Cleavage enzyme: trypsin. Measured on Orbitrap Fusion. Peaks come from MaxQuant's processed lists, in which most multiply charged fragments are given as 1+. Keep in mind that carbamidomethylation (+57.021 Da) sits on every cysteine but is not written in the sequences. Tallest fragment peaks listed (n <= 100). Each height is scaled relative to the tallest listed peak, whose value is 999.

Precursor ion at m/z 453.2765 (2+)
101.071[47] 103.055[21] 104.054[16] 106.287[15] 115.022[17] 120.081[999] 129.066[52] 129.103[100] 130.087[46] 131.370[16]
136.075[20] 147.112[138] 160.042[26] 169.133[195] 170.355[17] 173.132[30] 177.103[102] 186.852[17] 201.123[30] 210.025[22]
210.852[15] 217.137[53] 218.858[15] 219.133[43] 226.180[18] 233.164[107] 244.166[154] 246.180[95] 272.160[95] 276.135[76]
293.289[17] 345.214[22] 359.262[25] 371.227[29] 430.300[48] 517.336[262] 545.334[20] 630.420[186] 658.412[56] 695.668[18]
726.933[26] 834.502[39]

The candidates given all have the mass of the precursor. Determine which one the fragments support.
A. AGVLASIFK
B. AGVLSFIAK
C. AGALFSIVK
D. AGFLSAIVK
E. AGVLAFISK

D, sequence AGFLSAIVK. Per candidate, the matched b and y ions number 3 for A, 3 for B, 5 for C, 9 for D and 3 for E.

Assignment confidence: firm
Fragment ions: 147.112: y1; 246.180: y2; 359.262: y3; 430.300: y4; 517.336: y5; 630.420: y6; 834.502: y8; 129.066: b2; 276.135: b3; 129.103: y1-H2O; 130.087: y1-NH3; 101.071: a2; 201.123: internal LS; 272.160: internal LSA; 371.227: internal SAIV; 120.081: imm. F